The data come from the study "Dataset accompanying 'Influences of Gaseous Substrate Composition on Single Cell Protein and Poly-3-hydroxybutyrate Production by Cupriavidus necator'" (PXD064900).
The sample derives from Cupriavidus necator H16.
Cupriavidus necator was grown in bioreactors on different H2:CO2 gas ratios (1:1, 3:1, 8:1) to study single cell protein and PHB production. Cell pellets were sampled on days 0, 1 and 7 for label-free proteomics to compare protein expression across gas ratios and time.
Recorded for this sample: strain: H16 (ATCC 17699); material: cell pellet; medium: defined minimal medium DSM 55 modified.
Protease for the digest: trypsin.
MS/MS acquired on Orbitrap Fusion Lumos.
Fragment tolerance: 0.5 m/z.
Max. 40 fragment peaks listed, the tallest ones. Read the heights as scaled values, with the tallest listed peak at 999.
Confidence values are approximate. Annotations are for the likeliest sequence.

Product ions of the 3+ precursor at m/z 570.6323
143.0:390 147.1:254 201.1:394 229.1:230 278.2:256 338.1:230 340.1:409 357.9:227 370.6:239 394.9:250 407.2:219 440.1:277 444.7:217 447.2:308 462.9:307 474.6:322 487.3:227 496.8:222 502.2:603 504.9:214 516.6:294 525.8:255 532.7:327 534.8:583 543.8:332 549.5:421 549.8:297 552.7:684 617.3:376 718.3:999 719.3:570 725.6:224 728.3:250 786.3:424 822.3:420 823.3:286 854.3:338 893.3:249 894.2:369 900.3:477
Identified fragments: y3++ +ILR = 201.1, y4+ +T = 502.2, y5+ +D = 617.3, y6+ +T = 718.3, y8++ +AV = 444.7, b2++ +QR = 143.0, b7+ = 822.3, b8+ +A = 893.3, b8++ = 447.2, b9++ +V = 496.8, y6+ isotope = 719.3, b7+ isotope = 823.3
Peptide call: QRGYSTEAVTDTILR 0.99
Formula: C72H120N22O26
Calculated mass: 1708.8744 Da
Intensity explained: 36%
Bonds covered: 7 of 14
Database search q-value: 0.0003
Species: Cupriavidus necator
Precursor neutral mass: 1708.875 Da
Residues the ladder does not order: Q1-R2, G3-E7, I13-R15